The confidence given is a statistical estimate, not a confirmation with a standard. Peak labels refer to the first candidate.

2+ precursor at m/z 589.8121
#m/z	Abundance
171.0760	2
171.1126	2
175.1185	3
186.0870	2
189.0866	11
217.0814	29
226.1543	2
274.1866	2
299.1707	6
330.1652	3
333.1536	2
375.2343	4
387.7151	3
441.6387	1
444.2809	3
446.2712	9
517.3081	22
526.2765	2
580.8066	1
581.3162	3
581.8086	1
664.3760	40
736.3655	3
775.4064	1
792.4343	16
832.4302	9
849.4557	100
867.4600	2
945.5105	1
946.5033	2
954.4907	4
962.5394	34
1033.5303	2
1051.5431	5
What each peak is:
int(IG): 171.1126
y1: 175.1185
int(GQ): 186.0870
a2: 189.0866
b2: 217.0814
y2: 274.1866
int(IGQ): 299.1707
b3: 330.1652
int(GQF): 333.1536
y3: 375.2343
y7-H2O²⁺: 387.7151
y4: 446.2712
y5: 517.3081
p-H2O²⁺: 580.8066
y6: 664.3760
y7-NH3: 775.4064
y7: 792.4343
y8-NH3: 832.4302
y8: 849.4557
y9-NH3: 945.5105
y9: 962.5394
Leading candidate: SEIGQFAATVR [99%]
Modified residues: none; Elemental formula: C51H83N15O17; Calculated monoisotopic mass: 1177.6091 Da; Error: +0.4 ppm; Explained intensity: 90%; Backbone bonds with an ion: 9 of 10; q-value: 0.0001; Order not shown by the fragments: S1-E2

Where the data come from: The sample was taken from Arabidopsis thaliana. Conditions of this sample: strain: Col-0; extract: anti-YFP co-immunoprecipitate. Protease used: trypsin. The instrument used was Q Exactive. Where isotope peaks gave a fragment's charge, it was converted to its singly charged m/z.